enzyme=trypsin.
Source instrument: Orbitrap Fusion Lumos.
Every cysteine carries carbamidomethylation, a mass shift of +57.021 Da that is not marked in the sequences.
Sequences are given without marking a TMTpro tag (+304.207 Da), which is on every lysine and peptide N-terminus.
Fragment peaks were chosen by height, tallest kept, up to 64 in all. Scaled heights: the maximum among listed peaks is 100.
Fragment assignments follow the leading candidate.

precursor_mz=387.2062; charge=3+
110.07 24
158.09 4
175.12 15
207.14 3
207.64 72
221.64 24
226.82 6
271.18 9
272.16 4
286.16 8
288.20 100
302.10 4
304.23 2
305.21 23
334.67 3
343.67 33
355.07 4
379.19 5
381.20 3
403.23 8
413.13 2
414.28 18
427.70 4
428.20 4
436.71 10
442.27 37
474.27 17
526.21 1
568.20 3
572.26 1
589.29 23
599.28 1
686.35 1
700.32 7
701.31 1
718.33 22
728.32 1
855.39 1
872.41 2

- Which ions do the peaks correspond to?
  imm H 110.07, y1-NH3 158.09, y1 175.12, b1++ 221.64, y2-NH3 271.18, b2++ 286.16, y2 288.20, internal-DAD 302.10, cleaved tag 305.21, b3-H2O++ 334.67, b3++ 343.67, b4++ 379.19, parent-H2O+++ 381.20, y3 403.23, a1 414.28, b5-H2O++ 427.70, b5-H2O++ M+1 428.20, b5++ 436.71, b1 442.27, y4 474.27, y5-NH3 572.26, y5 589.29, b3 686.35, y6-H2O 700.32, y6-NH3 701.31, y6 718.33, b5 872.41

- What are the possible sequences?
  HEDADLR
Match confidence: 0.99

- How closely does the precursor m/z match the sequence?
  The theoretical value, m/z 387.2057, yields a relative error of +1.2 ppm.

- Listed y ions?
  y1, y2, y3, y4, y5 and y6.

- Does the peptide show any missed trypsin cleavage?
  There are none.

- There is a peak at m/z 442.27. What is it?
  m/z 442.27: b1, the first residue (H), charge 1+.